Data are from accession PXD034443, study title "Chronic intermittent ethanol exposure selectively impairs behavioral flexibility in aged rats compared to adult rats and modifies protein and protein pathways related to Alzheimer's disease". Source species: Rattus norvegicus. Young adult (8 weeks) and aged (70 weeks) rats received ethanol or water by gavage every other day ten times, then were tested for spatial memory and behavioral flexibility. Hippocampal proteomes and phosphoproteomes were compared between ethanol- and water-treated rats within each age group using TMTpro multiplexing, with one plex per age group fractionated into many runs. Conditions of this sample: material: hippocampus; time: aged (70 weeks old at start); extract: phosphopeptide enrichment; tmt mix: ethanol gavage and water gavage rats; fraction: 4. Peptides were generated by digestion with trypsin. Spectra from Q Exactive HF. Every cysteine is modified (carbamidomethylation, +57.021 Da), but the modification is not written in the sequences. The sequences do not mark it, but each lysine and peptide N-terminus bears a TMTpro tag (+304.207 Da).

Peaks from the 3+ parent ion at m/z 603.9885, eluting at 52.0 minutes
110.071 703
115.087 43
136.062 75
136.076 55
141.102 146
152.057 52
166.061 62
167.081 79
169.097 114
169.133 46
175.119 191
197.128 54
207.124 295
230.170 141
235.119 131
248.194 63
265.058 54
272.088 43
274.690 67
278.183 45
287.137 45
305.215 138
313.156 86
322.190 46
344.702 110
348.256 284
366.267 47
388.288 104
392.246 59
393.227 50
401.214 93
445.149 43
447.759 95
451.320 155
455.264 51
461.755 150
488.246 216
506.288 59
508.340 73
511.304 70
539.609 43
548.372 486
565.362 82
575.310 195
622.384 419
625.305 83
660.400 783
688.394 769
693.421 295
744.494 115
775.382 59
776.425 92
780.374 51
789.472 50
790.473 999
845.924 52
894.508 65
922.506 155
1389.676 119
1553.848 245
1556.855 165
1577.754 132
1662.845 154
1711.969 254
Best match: SNS[Phospho]LPHPAGGGK
ID confidence: confident
Calculated monoisotopic mass: 1808.9431 Da
Cleavages seen: 8 of 11
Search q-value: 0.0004
Measured neutral mass: 1808.944 Da
Assignments: 790.47 y(6) | 688.39 b(4)-H3PO4 | 110.07 Imm-H | 622.38 y(4) | 693.42 y(5) | 575.31 b(3)-H3PO4 | 922.51 b(6)-H3PO4 | 451.32 y(1) | 461.76 b(6)-H3PO4 2+ | 305.22 whole tag | 565.36 y(3) | 508.34 y(2) | 392.25 b(1) | 506.29 b(2)